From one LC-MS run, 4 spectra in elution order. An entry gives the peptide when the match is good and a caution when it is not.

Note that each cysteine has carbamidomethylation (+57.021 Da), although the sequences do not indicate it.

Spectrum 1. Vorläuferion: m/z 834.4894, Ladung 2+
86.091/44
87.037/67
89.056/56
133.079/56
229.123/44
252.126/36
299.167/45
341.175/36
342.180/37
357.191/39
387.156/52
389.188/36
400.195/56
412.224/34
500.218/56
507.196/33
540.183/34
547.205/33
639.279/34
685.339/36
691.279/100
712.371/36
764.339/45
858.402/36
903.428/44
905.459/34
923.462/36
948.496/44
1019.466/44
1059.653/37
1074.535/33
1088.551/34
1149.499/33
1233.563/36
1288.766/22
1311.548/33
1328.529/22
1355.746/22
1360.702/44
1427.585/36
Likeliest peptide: unassigned

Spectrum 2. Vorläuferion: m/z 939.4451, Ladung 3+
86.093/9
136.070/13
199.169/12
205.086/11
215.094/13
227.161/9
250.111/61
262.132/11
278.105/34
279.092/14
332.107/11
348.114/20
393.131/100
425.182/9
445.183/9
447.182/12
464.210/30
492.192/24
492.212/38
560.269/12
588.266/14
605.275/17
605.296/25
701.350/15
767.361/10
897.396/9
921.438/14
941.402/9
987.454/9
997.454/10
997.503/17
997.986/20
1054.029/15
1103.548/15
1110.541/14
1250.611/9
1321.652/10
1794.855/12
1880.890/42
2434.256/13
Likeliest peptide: unidentified

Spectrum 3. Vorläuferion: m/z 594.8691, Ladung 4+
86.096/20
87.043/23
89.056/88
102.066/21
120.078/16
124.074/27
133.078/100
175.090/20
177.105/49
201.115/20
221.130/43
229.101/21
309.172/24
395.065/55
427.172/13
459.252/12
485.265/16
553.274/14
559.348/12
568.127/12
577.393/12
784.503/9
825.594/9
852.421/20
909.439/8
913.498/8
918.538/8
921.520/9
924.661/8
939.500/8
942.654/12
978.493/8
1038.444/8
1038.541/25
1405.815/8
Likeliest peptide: unidentified

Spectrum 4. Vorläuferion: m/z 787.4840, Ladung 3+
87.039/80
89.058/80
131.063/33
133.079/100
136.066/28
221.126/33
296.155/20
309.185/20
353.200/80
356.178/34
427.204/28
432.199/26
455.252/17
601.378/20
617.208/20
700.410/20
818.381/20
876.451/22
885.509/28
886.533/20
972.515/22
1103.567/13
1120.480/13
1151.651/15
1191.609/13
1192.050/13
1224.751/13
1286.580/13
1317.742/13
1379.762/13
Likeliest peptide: unidentified

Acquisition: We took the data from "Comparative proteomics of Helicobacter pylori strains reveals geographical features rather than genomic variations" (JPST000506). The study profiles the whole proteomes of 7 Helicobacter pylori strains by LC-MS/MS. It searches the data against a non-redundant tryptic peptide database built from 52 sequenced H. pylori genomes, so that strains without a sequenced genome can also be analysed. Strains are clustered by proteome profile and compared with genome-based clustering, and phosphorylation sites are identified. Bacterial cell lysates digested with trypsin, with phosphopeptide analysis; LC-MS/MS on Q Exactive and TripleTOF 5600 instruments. The sample: organism: Helicobacter pylori. The peptides come from proteins digested with trypsin.